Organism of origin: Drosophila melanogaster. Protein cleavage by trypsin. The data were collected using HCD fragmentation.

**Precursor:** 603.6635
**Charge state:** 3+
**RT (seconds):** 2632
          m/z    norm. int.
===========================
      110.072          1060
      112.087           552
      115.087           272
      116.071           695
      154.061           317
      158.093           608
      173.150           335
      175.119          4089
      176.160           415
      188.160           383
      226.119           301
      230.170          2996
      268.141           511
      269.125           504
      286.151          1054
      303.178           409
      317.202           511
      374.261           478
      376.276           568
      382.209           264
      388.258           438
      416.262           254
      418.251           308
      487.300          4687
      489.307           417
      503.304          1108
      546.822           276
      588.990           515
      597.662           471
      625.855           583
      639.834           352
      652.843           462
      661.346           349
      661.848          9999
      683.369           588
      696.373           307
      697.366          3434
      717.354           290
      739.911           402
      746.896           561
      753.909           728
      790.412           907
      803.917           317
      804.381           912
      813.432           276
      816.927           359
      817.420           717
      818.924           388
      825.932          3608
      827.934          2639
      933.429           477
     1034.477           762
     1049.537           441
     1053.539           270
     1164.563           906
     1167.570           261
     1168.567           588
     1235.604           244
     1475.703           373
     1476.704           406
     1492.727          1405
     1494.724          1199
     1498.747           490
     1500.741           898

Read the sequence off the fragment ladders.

Precursor m/z 603.6635 at 3+ works out to 1807.969 Da neutral mass.

y ions in order from the C-terminus, measured from water plus a proton (19.018):
y1 175.119: +156.101 = R
y2 303.178: +128.059 = Q
y3 416.262: +113.084 = L/I
y4 487.300: +71.038 = A
y6 717.354: +230.054 = possibly D + D
y7 804.381: +87.027 = S
y8 933.429: +129.048 = E
y9 1034.477: +101.048 = T
The whole peptide (MH+) lies 774.50 above the last y ion, matching a gap (residues unknown)

b series, read from the N-terminus, starting from a proton (1.007):
b1 317.202: +316.195 = S with the terminal +229.16
b2 418.251: +101.049 = T

b 418.251 plus y 1034.477 differs from the neutral mass plus two protons by 357.26 = K(+229.16)

Sequence with mass gaps: [+229.1629]-STK[+229.1629]TES{230.054}ALQR. Each L may be isoleucine.

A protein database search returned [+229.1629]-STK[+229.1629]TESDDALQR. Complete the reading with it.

DD weighs 230.054, for the gap of 230.054.
The peptide's calculated mass is 1807.968 Da.

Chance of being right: 0.99
Interpreted peaks: 661.848: b8^2+, 487.300: y4, 175.119: y1, 697.366: b9^2+, 230.170: whole tag, 503.304: b5^2+, 286.151: y2-NH3, 804.381: y7, 1034.477: y9, 753.909: b10^2+, 158.093: y1-NH3, 746.896: y11^2+, 112.087: immonium R-NH3, 317.202: b1, 933.429: y8, 597.662: parent-H2O^3+, 652.843: b8-H2O^2+, 388.258: b3^2+, 303.178: y2, 418.251: b2, 696.373: y10^2+, 717.354: y6, 546.822: b6^2+, 416.262: y3